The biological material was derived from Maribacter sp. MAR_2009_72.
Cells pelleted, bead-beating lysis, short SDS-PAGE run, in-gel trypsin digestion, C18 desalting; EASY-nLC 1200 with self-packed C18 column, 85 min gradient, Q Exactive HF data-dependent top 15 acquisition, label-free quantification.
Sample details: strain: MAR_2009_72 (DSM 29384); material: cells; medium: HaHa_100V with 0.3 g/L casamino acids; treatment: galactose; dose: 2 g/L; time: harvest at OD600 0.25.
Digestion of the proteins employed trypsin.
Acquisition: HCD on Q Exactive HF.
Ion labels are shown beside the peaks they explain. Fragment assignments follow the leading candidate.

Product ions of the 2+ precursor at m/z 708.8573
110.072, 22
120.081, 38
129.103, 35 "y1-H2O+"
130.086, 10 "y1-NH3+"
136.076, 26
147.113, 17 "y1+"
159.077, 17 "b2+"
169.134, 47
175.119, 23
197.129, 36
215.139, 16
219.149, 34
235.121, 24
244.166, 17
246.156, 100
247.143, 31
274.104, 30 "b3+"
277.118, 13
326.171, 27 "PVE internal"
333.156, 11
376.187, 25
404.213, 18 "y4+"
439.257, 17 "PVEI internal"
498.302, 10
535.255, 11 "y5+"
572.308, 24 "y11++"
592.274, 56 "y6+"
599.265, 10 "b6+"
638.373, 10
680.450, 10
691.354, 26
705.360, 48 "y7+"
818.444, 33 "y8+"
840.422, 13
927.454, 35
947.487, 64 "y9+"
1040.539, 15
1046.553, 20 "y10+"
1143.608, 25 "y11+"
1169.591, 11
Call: TGDPVEIIGMGAEK 0.99
PTMs: none | Elemental formula: C60H101N15O22S | Calculated monoisotopic mass: 1415.6966 Da | Precursor error: +2.4 ppm | Source protein: Elongation factor Tu (tuf, A0A1H4J9K4) | Precursor neutral mass: 1415.700 Da | Residues the ladder does not order: T1-G2, G11-E13